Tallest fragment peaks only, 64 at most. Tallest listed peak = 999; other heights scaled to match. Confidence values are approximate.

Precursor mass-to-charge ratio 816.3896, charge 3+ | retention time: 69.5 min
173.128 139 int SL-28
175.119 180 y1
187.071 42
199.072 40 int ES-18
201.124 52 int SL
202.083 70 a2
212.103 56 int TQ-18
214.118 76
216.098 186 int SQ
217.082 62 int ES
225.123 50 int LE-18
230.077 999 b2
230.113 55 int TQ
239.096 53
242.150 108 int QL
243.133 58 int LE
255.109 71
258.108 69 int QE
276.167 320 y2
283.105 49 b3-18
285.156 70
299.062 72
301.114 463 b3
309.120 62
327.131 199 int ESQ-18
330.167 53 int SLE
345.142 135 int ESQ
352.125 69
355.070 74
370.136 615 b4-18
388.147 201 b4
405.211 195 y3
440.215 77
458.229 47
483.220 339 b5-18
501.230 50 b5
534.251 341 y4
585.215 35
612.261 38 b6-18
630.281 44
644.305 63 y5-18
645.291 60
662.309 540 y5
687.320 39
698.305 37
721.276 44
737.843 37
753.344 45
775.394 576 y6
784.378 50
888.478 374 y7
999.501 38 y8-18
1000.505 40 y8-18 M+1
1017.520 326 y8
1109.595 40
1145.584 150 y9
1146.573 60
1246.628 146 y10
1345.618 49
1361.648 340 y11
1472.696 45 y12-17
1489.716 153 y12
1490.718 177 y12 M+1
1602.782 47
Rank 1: [+43.0058]-DAASLESQLQDTQELLQEETR
Match confidence: very strong, 99%
Other contenders: none found
Modified residues: carbamylation on the N-terminus | Formula: C99H163N29O43 | Monoisotopic mass: 2446.1460 Da | Share of listed intensity explained: 86% | Cleavages seen: 16 of 20

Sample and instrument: Sample origin: Homo sapiens. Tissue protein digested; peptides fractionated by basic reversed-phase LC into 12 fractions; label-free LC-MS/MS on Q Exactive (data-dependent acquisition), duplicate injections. Sample conditions: material: lung tissue; clinical group: lung squamous cell carcinoma tumor; method: label-free LC-MS/MS, Q Exactive, basic reversed-phase fractionation; fraction: bRPLC fraction 06. Cleaved with trypsin. The data were collected using HCD fragmentation.